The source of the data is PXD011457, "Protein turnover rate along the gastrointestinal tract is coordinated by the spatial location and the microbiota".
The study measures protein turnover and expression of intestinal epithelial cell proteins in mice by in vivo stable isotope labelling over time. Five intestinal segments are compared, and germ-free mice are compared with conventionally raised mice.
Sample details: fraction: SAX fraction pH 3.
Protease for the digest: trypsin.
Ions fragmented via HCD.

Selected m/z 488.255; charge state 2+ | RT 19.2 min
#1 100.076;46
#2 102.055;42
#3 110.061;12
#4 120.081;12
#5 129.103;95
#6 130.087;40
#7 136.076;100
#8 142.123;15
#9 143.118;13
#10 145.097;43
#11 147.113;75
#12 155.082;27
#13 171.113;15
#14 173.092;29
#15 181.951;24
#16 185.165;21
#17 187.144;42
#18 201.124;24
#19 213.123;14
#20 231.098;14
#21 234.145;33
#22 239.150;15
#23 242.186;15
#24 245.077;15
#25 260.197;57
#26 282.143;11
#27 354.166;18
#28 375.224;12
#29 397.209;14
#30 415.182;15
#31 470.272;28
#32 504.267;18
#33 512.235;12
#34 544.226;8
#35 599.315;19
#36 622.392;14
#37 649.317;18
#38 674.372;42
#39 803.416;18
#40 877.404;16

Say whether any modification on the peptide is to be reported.
No, none.

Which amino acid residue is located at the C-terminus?
Lysine, i.e. K.

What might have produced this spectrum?
- ATEGIEDIK	very strong

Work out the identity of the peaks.
* 129.103 = y1-H2O
* 147.113 = y1
* 260.197 = y2
* 145.097 = a2
* 102.055 = immonium E
* 674.372 = y6
* 130.087 = y1-NH3
* 173.092 = b2
* 155.082 = b2-H2O
* 803.416 = y7
* 504.267 = y4
* 415.182 = int(GIED)
* 242.186 = y2-H2O
* 375.224 = y3

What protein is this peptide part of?
Zinc finger MYM-type protein 4 (Zmym4, A2A791), residues 1027 to 1035.

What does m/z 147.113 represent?
The signal at m/z 147.113 corresponds to y1, namely the last residue (K), charge 1+.

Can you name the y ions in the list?
y1, y2, y3, y4, y6 and y7.

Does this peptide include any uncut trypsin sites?
Zero.